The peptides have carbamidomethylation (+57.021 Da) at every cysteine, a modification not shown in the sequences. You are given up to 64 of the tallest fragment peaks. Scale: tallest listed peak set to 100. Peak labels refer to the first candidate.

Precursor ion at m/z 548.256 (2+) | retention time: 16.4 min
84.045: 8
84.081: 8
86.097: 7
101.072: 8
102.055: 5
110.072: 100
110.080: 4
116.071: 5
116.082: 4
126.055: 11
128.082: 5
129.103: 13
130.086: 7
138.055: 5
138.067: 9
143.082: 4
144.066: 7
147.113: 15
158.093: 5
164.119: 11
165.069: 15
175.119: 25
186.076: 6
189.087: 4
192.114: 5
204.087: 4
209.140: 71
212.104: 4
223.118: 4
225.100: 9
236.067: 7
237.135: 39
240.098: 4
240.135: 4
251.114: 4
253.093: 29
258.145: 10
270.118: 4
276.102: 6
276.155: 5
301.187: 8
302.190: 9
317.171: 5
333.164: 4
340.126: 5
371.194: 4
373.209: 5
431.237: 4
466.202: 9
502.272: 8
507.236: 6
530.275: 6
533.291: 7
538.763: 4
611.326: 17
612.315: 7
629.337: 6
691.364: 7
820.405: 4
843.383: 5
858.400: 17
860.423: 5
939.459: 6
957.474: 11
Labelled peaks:
  147.113 y1
  276.155 y2
  533.291 y5
  691.364 y7
  820.405 y8
  276.102 b2
  129.103 y1-H2O
  130.086 y1-NH3
  258.145 y2-H2O
  212.104 b2-CH4SO
  84.045 immonium E-H2O
  84.081 immonium K-NH3
  101.072 immonium Q
  102.055 immonium E
Likeliest peptide: M[Oxidation]QESAASVEK
Conf.: strong
Also possible: -
Calculated monoisotopic mass: 1094.4914 Da
Share of listed intensity explained: 16%
Bonds covered: 5 of 9
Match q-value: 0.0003
Taxon: Caenorhabditis elegans
Order not fixed by the main ion series: M1-Q2, S4-A5, A6-V8

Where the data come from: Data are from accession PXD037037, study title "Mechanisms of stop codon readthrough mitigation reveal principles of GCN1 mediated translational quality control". Organisms in this study: Caenorhabditis elegans and Homo sapiens. The digestion used trypsin. Data were collected with HCD fragmentation on Q Exactive HF.